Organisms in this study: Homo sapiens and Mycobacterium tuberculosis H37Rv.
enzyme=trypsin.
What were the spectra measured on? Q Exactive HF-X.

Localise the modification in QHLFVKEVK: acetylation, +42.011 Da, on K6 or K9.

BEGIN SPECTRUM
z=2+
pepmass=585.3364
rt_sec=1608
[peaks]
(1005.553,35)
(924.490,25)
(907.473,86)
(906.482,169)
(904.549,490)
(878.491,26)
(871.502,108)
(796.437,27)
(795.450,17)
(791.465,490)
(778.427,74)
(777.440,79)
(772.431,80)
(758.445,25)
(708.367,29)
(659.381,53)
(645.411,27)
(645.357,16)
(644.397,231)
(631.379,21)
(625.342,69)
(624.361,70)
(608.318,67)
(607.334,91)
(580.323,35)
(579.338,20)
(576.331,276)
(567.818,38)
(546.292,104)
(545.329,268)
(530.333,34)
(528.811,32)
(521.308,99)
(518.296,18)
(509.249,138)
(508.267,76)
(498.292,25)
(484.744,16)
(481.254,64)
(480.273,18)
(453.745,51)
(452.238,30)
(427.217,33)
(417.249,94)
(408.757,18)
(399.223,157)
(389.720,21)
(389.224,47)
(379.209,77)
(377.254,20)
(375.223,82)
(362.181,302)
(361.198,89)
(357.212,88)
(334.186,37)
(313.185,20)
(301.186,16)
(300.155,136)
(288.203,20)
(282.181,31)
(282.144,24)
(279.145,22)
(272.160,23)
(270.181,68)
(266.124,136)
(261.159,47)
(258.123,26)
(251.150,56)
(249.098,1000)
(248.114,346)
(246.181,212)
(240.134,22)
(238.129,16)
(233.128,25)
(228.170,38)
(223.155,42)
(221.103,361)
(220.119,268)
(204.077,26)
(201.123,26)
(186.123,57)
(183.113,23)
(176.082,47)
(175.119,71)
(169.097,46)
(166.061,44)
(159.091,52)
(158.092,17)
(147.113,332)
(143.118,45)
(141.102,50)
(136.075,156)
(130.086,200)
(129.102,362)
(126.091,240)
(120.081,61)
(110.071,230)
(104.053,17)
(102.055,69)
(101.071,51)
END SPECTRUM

The site is K6: QHLFVK[+42.0106]EVK. The signal assigned to y(1) at 147.113, y(2) at 246.181 and y(3) at 375.223 is compatible with K6 and not with K9.

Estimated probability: 90%
Marked peaks: 249.10: b(2)-NH3, 791.47: y(6), 904.55: y(7), 129.10: y(1)-H2O, 248.11: b(2)-H2O, 147.11: y(1), 362.18: b(3)-NH3, 576.33: p-H2O++, 545.33: y(4), 126.09: immonium K(ac)-NH3, 644.40: y(5), 110.07: immonium H, 246.18: y(2), 130.09: y(1)-NH3, 906.48: b(7)-H2O, 399.22: internal VK[+42.0106]E, 509.25: b(4)-NH3, 300.16: internal K[+42.0106]E, 266.12: b(2), 546.29: internal FVK[+42.0106]E, 521.31: y(8)++, 417.25: internal FVK[+42.0106], 607.33: b(5)-H2O, 361.20: b(3)-H2O, 357.21: y(3)-H2O, 907.47: b(7)-NH3, 375.22: y(3), 777.44: b(6)-H2O, 379.21: b(3), 508.27: b(4)-H2O, 778.43: b(6)-NH3, 625.34: b(5), 102.06: immonium E, 270.18: internal VK[+42.0106], 608.32: b(5)-NH3, 120.08: immonium F, 251.15: internal HL, 101.07: a(1), 453.75: b(7)-H2O++, 389.22: b(6)-H2O++, 261.16: internal LF, 143.12: immonium K(ac), 223.16: internal HL-CO, 228.17: y(2)-H2O, 1005.55: b(8)-H2O, 530.33: internal LFVK[+42.0106], 924.49: b(7), 498.29: internal VK[+42.0106]EV, 282.14: internal K[+42.0106]E-H2O, 272.16: internal K[+42.0106]E-CO, 389.72: b(6)-NH3++, 795.45: b(6), 238.13: a(2)